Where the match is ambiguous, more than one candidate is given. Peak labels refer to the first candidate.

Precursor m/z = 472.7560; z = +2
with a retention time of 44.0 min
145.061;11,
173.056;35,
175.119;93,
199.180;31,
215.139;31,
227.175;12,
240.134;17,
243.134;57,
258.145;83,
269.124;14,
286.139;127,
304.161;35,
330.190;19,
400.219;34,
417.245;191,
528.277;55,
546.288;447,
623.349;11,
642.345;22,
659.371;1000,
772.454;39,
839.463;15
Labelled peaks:
mz,ion
175.12,y1
304.16,y2
417.25,y3
546.29,y4
659.37,y5
330.19,y5²⁺
772.45,y6
173.06,b2
286.14,b3
400.22,y3-NH3
528.28,y4-H2O
642.35,y5-NH3
145.06,a2
258.15,a3
199.18,internal-II-CO
215.14,internal-IE-CO
227.18,internal-II
243.13,internal-IE
Candidates: {"DGIIELER": "very high"}
Calculated mass: 943.4975 Da | Precursor mass error: -0.0 ppm | Matched intensity: 98% | Cleavages seen: 6 of 7 | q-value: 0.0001 | From protein: Pyruvate kinase (pyk, Q99TG5) | Protein's organism: Staphylococcus aureus | Order not shown by the fragments: D1-G2

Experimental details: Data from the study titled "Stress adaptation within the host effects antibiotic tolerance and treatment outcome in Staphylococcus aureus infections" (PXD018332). Derived from Staphylococcus aureus. Experimental condition: extract: insoluble protein fraction, trypsin digest. Protein cleavage by trypsin. What were the spectra measured on? Q Exactive.